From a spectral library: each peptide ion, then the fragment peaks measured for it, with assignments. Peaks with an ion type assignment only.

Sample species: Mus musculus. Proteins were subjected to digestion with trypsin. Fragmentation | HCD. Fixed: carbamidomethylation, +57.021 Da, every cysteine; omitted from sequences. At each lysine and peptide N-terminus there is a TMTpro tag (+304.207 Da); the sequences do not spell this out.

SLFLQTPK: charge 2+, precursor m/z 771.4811
(120.081 m/z, 26)(Imm-F) (305.214 m/z, 99)(cleaved tag) (364.252 m/z, 34)(a1) (392.246 m/z, 243)(b1) (451.320 m/z, 151)(y1) (477.336 m/z, 47)(a2) (487.320 m/z, 21)(b2-H2O) (505.330 m/z, 219)(b2) (548.373 m/z, 999)(y2) (624.403 m/z, 92)(a3)
(631.408 m/z, 33)(y3-H2O) (649.420 m/z, 302)(y3) (652.399 m/z, 448)(b3) (737.486 m/z, 55)(a4) (759.468 m/z, 41)(y4-H2O) (760.453 m/z, 85)(y4-NH3) (762.476 m/z, 140)(precursor-H2O++) (765.483 m/z, 391)(b4) (777.478 m/z, 180)(y4) (865.546 m/z, 59)(a5)
(872.552 m/z, 15)(y5-H2O) (890.563 m/z, 159)(y5) (893.541 m/z, 496)(b5) (966.597 m/z, 46)(a6) (976.580 m/z, 73)(b6-H2O) (994.588 m/z, 461)(b6) (1037.632 m/z, 126)(y6) (1150.717 m/z, 53)(y7)
Reliability: near certain

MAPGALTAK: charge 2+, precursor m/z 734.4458
(226.119 m/z, 50)(APG internal) (305.213 m/z, 173)(cleaved tag) (408.260 m/z, 114)(a1) (436.256 m/z, 629)(b1) (451.320 m/z, 325)(y1) (479.299 m/z, 67)(a2) (507.293 m/z, 712)(b2) (516.823 m/z, 52)(y8++) (522.358 m/z, 191)(y2) (606.378 m/z, 839)(y3-NH3)
(623.405 m/z, 285)(y3) (661.367 m/z, 60)(b4) (704.409 m/z, 62)(a5) (725.442 m/z, 79)(precursor-H2O++) (732.405 m/z, 139)(b5) (736.490 m/z, 171)(y4) (807.527 m/z, 39)(y5) (817.490 m/z, 36)(a6) (845.489 m/z, 177)(b6) (864.549 m/z, 74)(y6)
(943.590 m/z, 63)(y7-H2O) (946.533 m/z, 138)(b7) (961.600 m/z, 999)(y7) (1014.628 m/z, 36)(y8-H2O) (1017.580 m/z, 99)(b8) (1032.637 m/z, 406)(y8)
Reliability: near certain

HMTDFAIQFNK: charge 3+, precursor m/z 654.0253
(120.081 m/z, 457)(Imm-F) (305.214 m/z, 312)(cleaved tag) (337.684 m/z, 80)(b3++) (395.197 m/z, 431)(b4++) (442.273 m/z, 109)(b1) (451.320 m/z, 999)(y1) (468.733 m/z, 325)(b5++) (504.250 m/z, 503)(b6++) (555.307 m/z, 124)(b2-H2O) (565.364 m/z, 448)(y2)
(712.431 m/z, 555)(y3) (789.389 m/z, 188)(b4) (823.462 m/z, 144)(y4-NH3) (840.492 m/z, 192)(y4) (936.458 m/z, 119)(b5) (1007.493 m/z, 293)(b6)
Reliability: near certain